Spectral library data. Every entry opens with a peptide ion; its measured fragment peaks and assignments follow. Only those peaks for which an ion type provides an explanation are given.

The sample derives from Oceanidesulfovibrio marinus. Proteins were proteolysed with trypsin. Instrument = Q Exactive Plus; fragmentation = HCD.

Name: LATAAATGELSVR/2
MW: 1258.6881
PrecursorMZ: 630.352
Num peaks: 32
112.087 8 immonium R-NH3
145.097 25 internal AT-CO
155.081 11 internal AT-H2O
157.133 49 a2
158.092 9 y1-NH3
173.092 57 internal AT
175.119 55 y1
185.128 76 b2
226.118 34 internal ATA-H2O
244.129 41 internal ATA
268.165 34 b3-H2O
286.175 36 b3
315.166 33 internal ATAA
339.202 30 b4-H2O
357.212 13 b4
361.219 15 y3
410.239 17 b5-H2O
428.249 11 b5
443.242 16 y9-H2O++
474.302 24 y4
481.277 8 b6-H2O
529.285 9 y11-H2O++
564.806 7 y12-H2O++
603.348 13 y5
660.367 67 y6
761.415 90 y7
814.441 10 y8-H2O
832.452 100 y8
903.489 92 y9
974.526 40 y10
1075.574 31 y11
1146.608 9 y12
Conf.: very strong, 99%

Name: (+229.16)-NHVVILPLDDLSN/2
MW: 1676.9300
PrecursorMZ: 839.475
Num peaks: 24
110.072 6 immonium H
133.061 12 y1
203.066 10 y2-NH3
220.093 30 y2
230.170 32 tag ion
326.170 29 internal PLD
344.145 7 internal LDD
344.213 7 b1
431.177 7 y4-NH3
441.197 98 internal PLDD
453.293 19 b6++
481.271 21 b2
501.819 6 b7++
554.281 32 internal PLDDL
580.340 38 b3
641.314 10 internal PLDDLS
673.387 28 b10++
679.408 55 b4
756.345 6 y7-NH3
773.367 21 y7
792.492 78 b5
877.581 6 a6
905.577 100 b6
1345.765 7 b10
Conf.: very strong, 99%